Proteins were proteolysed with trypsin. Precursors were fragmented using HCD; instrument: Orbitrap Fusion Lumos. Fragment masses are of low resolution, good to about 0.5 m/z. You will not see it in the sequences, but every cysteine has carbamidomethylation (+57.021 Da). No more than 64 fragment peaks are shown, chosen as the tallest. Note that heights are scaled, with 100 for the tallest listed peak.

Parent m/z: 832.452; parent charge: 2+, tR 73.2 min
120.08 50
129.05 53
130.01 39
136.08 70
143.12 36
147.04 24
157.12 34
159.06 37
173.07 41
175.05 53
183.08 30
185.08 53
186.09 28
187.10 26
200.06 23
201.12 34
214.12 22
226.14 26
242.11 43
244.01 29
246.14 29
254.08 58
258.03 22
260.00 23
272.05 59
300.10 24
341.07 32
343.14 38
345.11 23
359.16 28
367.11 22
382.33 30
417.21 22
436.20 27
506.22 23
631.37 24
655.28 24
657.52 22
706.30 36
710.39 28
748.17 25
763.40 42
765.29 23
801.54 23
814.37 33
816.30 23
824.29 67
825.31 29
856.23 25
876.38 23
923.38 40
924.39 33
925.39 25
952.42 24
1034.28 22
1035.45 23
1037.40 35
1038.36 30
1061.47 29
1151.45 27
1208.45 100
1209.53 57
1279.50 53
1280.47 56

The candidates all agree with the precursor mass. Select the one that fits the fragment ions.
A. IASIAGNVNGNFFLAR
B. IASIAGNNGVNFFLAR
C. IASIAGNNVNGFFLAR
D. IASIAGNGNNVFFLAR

C. How many b and y ions does each candidate match? 11 for A, 11 for B, 13 for C and 10 for D.

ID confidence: 0.99
Fragment ions: 1208.45 is y11, 824.29 is y7, 272.05 is b3, 254.08 is b3-H2O, 1209.53 is y11+i, 175.05 is y1, 1279.50 is y12, 185.08 is b2, 120.08 is immonium F, 923.38 is y8, 1037.40 is y9, 157.12 is a2 or y1-H2O, 341.07 is y3-H2O, 825.31 is y7+i, 244.01 is a3, 246.14 is y2, 359.16 is y3, 710.39 is y6, 1151.45 is y10, 506.22 is y4, 367.11 is b4-H2O